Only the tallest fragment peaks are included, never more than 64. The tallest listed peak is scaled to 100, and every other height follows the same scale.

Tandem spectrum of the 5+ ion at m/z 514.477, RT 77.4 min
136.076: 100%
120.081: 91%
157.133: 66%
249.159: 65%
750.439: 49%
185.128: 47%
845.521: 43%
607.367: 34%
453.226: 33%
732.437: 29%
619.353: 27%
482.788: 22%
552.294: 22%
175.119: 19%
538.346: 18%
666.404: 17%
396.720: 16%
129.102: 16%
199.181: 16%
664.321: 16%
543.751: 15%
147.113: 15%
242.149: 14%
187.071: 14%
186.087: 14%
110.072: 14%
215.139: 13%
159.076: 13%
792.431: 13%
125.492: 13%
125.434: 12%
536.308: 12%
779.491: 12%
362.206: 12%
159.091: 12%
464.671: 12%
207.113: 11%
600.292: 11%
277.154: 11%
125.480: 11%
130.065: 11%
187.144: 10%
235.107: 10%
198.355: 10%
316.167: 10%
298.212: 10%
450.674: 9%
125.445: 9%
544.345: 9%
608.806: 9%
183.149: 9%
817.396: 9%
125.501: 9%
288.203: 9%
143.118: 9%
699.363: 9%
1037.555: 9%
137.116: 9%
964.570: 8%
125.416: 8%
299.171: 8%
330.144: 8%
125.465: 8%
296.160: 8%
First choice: DAEPRPPHGELQYLGQIQHILR at M+1 - good, 90%
Modified residues: none
Chemical formula: C114H179N35O33
Calculated mass: 2566.3405 Da
Matched intensity: 24%
Fragment matches:
  175.119 y1
  288.203 y2
  538.346 y4
  666.404 y5
  779.491 y6
  964.570 y8
  482.788 y8++
  187.071 b2
  543.751 b10++
  600.292 b11++
  664.321 b12++
  159.076 a2
  299.171 int LGQ
  110.072 immonium H
  136.076 immonium Y

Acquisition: Biological source: Homo sapiens. Experimental condition: material: Burkitt lymphoma cells; extract: whole proteome; method: Q Exactive LC-MS/MS. enzyme=trypsin. Fragmented using HCD.